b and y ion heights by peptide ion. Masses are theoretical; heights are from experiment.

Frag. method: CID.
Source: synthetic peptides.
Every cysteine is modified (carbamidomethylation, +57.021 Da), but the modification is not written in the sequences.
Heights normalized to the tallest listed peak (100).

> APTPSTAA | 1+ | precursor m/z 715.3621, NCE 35
262.140/2.0 y3;
270.145/2.0 b3;
349.172/2.0 y4;
446.225/100.0 y5;
454.230/4.0 b5;
547.272/14.0 y6;
555.277/12.0 b6;
626.314/31.0 b7;
644.325/6.0 y7

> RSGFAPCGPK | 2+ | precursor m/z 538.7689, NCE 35
244.166/29.7 y2;
301.162/36.3 b3;
308.664/1.1 b6^2+;
315.157/4.4 y6^2+;
388.679/3.3 b7^2+;
417.190/5.5 b8^2+;
448.230/15.4 b4;
460.718/3.3 y9^2+;
461.218/11.0 y4;
465.716/4.4 b9^2+;
519.267/100.0 b5;
558.270/64.8 y5;
616.320/11.0 b6;
629.308/13.2 y6;
776.351/47.2 b7;
833.372/100.0 b8;
920.429/18.7 y9;
930.425/3.3 b9

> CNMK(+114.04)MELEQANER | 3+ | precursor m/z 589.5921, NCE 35
175.119/3.0 y1;
275.081/14.0 b2;
304.162/8.0 y2;
309.154/11.0 y5^2+;
324.633/2.0 b4^2+;
373.675/10.0 y6^2+;
390.154/4.0 b5^2+;
406.121/15.0 b3;
418.204/49.0 y3;
430.217/16.0 y7^2+;
454.675/15.0 b6^2+;
489.242/99.0 y4;
494.738/5.0 y8^2+;
511.217/45.0 b7^2+;
560.259/20.0 y9^2+;
575.738/57.0 b8^2+;
617.300/100.0 y5;
639.767/32.0 b9^2+;
648.259/16.0 b4;
675.286/31.0 b10^2+;
681.328/34.0 y10^2+;
732.307/6.0 b11^2+;
746.343/97.0 y6;
779.300/20.0 b5;
796.829/8.0 b12^2+;
803.869/5.0 y12^2+;
859.427/21.0 y7;
908.342/22.0 b6;
988.469/3.0 y8;
1021.426/13.0 b7;
1119.510/2.0 y9;
1150.469/6.0 b8

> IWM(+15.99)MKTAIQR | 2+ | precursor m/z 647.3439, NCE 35
300.171/20.0 b2;
303.178/13.3 y2;
416.262/13.3 y3;
447.206/26.7 b3;
487.299/26.7 y4;
497.762/100.0 y8^2+;
560.288/20.0 b9^2+;
578.247/20.0 b4;
588.346/86.7 y5;
590.802/66.7 y9^2+;
706.341/6.7 b5;
716.441/40.0 y6;
807.389/13.3 b6;
847.482/66.7 y7;
878.426/6.7 b7;
991.510/13.3 b8;
994.517/33.3 y8;
1119.569/13.3 b9

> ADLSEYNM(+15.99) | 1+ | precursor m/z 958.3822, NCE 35
280.096/15.0 y2;
387.187/2.0 b4;
443.159/91.0 y3;
516.230/20.0 b5;
572.202/21.0 y4;
659.234/40.0 y5;
679.293/100.0 b6;
772.318/44.0 y6;
793.336/94.0 b7;
887.345/4.0 y7

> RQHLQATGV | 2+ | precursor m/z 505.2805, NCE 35
175.108/5.3 y2;
268.159/3.2 b4^2+;
276.155/17.0 y3;
285.167/8.5 b2;
332.188/35.1 b5^2+;
347.193/14.9 y4;
367.706/63.8 b6^2+;
418.230/100.0 b7^2+;
422.226/20.2 b3;
446.741/77.6 b8^2+;
475.251/18.1 y5;
535.310/39.4 b4;
588.335/8.5 y6;
663.369/53.2 b5;
725.394/8.5 y7;
734.406/40.4 b6;
835.453/4.3 b7;
892.475/2.1 b8

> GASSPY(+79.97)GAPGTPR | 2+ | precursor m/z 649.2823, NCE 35
272.172/6.0 y2;
303.130/1.0 b4;
373.219/1.0 y3;
498.221/100.0 y9^2+;
527.294/37.0 y5;
541.737/28.0 y10^2+;
585.253/11.0 y11^2+;
598.331/2.0 y6;
620.772/1.0 y12^2+;
655.352/3.0 y7;
771.271/10.0 b8;
898.382/1.0 y8;
995.435/17.0 y9;
1026.393/4.0 b11;
1082.467/1.0 y10

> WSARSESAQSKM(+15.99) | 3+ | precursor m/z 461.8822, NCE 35
166.053/8.5 y1;
255.123/10.6 y4^2+;
274.119/8.5 b2;
290.642/10.6 y5^2+;
334.158/14.9 y6^2+;
345.156/4.3 b3;
359.169/10.6 b6^2+;
381.180/29.8 y3;
402.685/10.6 b7^2+;
438.204/21.3 b8^2+;
442.195/21.3 y8^2+;
502.233/8.5 b9^2+;
509.239/48.9 y4;
520.245/4.3 y9^2+;
545.749/2.1 b10^2+;
555.764/87.3 y10^2+;
580.276/17.0 y5;
599.280/100.0 y11^2+;
609.797/12.8 b11^2+;
667.308/17.0 y6;
717.331/4.3 b6;
804.363/2.1 b7;
875.401/4.3 b8

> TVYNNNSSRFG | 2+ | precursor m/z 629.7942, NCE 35
201.123/7.0 b2;
223.108/8.0 y2;
364.187/3.0 b3;
379.209/7.0 y3;
466.241/10.0 y4;
478.230/5.0 b4;
518.744/15.0 b9^2+;
529.736/100.0 y9^2+;
553.273/11.0 y5;
592.273/21.0 b5;
667.316/7.0 y6;
706.315/2.0 b6;
781.359/12.0 y7;
793.348/1.0 b7;
880.380/1.0 b8;
895.402/19.0 y8;
1036.481/17.0 b9;
1058.465/35.0 y9

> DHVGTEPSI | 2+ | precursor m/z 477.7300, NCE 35
219.134/7.6 y2;
253.093/7.6 b2;
316.187/88.7 y3;
352.162/1.9 b3;
368.667/3.8 b7^2+;
409.183/3.8 b4;
412.183/26.4 b8^2+;
420.217/7.6 y8^2+;
445.229/13.2 y4;
510.231/9.4 b5;
639.273/100.0 b6;
702.367/5.7 y7;
736.326/5.7 b7;
823.358/20.8 b8

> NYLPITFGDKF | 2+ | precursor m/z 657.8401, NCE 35
278.114/19.0 b2;
294.181/3.0 y2;
391.198/37.0 b3;
462.745/4.0 y8^2+;
466.230/4.0 y4;
488.250/2.0 b4;
519.287/4.0 y9^2+;
575.301/17.0 b10^2+;
601.334/6.0 b5;
613.298/7.0 y5;
702.382/4.0 b6;
714.346/7.0 y6;
827.430/2.0 y7;
849.451/3.0 b7;
906.472/2.0 b8;
924.483/100.0 y8;
1021.499/6.0 b9;
1037.567/10.0 y9;
1149.594/3.0 b10

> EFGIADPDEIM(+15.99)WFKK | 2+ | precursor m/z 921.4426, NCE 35
275.208/1.0 y2;
334.140/3.0 b3;
422.276/3.0 y3;
447.224/4.0 b4;
518.261/3.0 b5;
605.302/29.3 y9^2+;
608.355/6.1 y4;
633.288/19.2 b6;
662.816/3.0 y10^2+;
698.334/9.1 y11^2+;
730.341/1.0 b7;
754.876/2.0 y12^2+;
755.391/9.1 y5;
783.387/23.2 y13^2+;
845.368/6.1 b8;
848.390/2.0 b14^2+;
856.921/5.1 y14^2+;
868.475/8.1 y6;
974.410/3.0 b9;
997.518/14.1 y7;
1087.494/3.0 b10;
1112.544/2.0 y8;
1209.597/100.0 y9;
1234.530/3.0 b11;
1324.624/21.2 y10;
1395.661/22.2 y11;
1420.609/2.0 b12;
1567.677/2.0 b13;
1695.772/2.0 b14

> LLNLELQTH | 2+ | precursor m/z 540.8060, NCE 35
156.077/2.0 y1;
227.175/22.0 b2;
257.124/6.0 y2;
341.218/21.0 b3;
385.183/12.0 y3;
427.722/15.0 y7^2+;
454.302/17.0 b4;
484.264/7.0 y8^2+;
498.267/36.0 y4;
583.345/12.0 b5;
627.310/58.0 y5;
696.429/9.0 b6;
740.394/30.0 y6;
824.488/4.0 b7;
854.437/100.0 y7;
925.535/3.0 b8;
967.521/3.0 y8